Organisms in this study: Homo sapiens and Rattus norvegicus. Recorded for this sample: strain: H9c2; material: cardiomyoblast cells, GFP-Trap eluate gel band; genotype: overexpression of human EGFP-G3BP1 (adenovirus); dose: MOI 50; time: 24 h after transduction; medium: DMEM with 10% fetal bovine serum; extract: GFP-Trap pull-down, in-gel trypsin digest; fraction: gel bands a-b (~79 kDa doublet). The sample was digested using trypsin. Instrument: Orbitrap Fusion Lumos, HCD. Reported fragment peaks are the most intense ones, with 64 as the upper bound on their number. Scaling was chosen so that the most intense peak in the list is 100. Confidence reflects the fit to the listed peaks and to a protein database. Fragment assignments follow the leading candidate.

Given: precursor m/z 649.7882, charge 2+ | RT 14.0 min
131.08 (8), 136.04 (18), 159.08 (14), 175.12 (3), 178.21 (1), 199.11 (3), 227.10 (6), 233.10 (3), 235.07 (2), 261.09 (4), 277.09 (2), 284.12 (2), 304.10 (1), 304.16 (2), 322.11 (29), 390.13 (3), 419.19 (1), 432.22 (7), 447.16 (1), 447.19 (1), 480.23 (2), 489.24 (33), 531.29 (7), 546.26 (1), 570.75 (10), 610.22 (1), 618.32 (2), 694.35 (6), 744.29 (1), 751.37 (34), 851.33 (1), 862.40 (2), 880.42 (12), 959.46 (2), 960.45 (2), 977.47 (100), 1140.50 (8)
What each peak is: a2 131.08; b2 159.08; y1 175.12; int PE-28 199.11; int PE 227.10; int M[Dioxidation]P-28 233.10; int AM[Dioxidation] 235.07; int M[Dioxidation]P 261.09; int PEG 284.12; b3-18 304.10; y2 304.16; b3 322.11; int M[Dioxidation]PE 390.13; y3 432.22; int M[Dioxidation]PEG 447.16; int PEGY 447.19; y8-18^2 480.23; y8^2 489.24; y4 531.29; int PEGYV 546.26; y9^2 570.75; y5 694.35; y6 751.37; y7-18 862.40; y7 880.42; y8-18 959.46; y8-17 960.45; y8 977.47; y9 1140.50
Best match: SAM[Dioxidation]PEGYVQER
Estimated probability: 90%
Mods: dioxidation on M3 | Monoisotopic mass: 1297.5609 Da | Precursor mass error: +0.8 ppm | Explained intensity: 92% | Bond coverage: 9 of 10 | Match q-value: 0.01 | Protein's organism: Aequorea victoria | Neutral mass: 1297.562 Da